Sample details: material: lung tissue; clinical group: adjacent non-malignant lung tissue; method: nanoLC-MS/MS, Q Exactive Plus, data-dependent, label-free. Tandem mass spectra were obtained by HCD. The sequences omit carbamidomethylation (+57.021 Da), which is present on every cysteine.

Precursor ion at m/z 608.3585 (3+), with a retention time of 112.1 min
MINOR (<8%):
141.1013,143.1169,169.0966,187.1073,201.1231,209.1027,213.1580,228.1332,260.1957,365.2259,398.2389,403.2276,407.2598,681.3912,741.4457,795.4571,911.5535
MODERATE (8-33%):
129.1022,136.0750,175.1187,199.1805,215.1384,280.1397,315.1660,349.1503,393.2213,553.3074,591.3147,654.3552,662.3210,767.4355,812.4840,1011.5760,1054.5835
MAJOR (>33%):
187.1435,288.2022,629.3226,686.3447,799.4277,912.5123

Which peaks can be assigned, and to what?
175.1187 -> y1+ +R, 288.2022 -> y2+ +L, 403.2276 -> y3+ +D, 629.3226 -> y5+ +PE, 315.1660 -> y5++, 686.3447 -> y6+ +G, 799.4277 -> y7+ +L, 912.5123 -> y8+ +I, 1011.5760 -> y9+ +V, 215.1384 -> b2+ +TL, 741.4457 -> b7+, 812.4840 -> b8+ +A, 911.5535 -> b9+ +V, 795.4571 -> b8-NH3+, 187.1435 -> a2+, 169.0966 -> int SV-H2O, 187.1073 -> int SV, 201.1231 -> int LS, 213.1580 -> int VI, 228.1332 -> int IN, 398.2389 -> int VINA

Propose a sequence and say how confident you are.
TLLSVINAVILGPEDLR, 99%

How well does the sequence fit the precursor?
The theoretical m/z is 608.3594, which gives an error of -1.5 ppm.

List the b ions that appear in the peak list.
b2, b7, b8 and b9.

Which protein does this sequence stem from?
Inverted formin-2 (INF2, Q27J81), residues 196 to 212.